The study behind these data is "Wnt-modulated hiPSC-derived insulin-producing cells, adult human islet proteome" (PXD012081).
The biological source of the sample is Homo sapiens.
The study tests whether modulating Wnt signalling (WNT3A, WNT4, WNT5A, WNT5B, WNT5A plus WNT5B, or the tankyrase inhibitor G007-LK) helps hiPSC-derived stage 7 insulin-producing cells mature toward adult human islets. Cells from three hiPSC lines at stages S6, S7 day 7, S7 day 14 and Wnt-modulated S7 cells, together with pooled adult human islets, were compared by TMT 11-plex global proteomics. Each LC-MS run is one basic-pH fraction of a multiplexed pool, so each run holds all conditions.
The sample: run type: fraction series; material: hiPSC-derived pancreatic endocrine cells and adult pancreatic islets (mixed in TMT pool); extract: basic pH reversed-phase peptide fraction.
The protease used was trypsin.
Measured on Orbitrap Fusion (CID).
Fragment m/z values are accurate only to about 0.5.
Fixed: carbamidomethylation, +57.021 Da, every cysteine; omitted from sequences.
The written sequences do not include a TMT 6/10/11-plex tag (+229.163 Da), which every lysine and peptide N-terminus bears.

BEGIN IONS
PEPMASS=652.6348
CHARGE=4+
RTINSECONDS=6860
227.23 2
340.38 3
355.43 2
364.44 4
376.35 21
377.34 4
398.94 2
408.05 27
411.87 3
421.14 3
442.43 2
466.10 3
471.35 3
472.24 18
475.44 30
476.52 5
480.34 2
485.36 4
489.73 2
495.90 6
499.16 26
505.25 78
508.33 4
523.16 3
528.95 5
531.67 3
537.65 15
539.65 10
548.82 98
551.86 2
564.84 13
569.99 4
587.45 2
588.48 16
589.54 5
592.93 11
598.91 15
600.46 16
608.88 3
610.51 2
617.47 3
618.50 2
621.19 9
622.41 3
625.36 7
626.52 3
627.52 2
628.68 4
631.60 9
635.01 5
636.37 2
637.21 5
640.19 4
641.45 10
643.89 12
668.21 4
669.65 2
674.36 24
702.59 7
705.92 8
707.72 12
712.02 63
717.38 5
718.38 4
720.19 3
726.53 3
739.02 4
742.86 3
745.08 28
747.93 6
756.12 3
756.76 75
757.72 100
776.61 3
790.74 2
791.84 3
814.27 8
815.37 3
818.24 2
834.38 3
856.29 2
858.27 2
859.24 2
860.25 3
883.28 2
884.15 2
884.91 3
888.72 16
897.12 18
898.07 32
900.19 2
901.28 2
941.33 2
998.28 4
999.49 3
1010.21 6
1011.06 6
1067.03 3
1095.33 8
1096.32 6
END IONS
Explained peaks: {"y1 +K": 376.35, "y2 +V": 475.44, "y3 +L": 588.48, "y4 +E": 717.38, "y5^2+ +P": 408.05, "y8^2+ +PPS": 548.82, "y10^2+ +KV": 776.61, "b8^2+": 707.72, "b8^3+": 472.24, "b9^2+ +V": 756.76, "b9^3+": 505.25, "b10^3+ +P": 537.65, "b12^3+ +PS": 598.91, "b14^3+ +PE": 674.36, "b15^3+ +L": 712.02, "b16^3+ +V": 745.08, "b2-H2O": 485.36, "b12-H2O^2+": 888.72, "y1 isotope": 377.34, "y2 isotope": 476.52, "y3 isotope": 589.54}
First choice: CLHSLTDKVPPSPELVK
Chance of being right: 0.99
Elemental formula: C109[13C]12H202N25[15N]3O32S
Precursor mass error: +1.0 ppm
Share of listed intensity explained: 53%
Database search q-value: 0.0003
Protein match: Symplekin (SYMPK, Q92797)
Protein's organism: Homo sapiens
Observed mass: 2606.510 Da
Order not shown by the fragments: C1-D7, P11-S12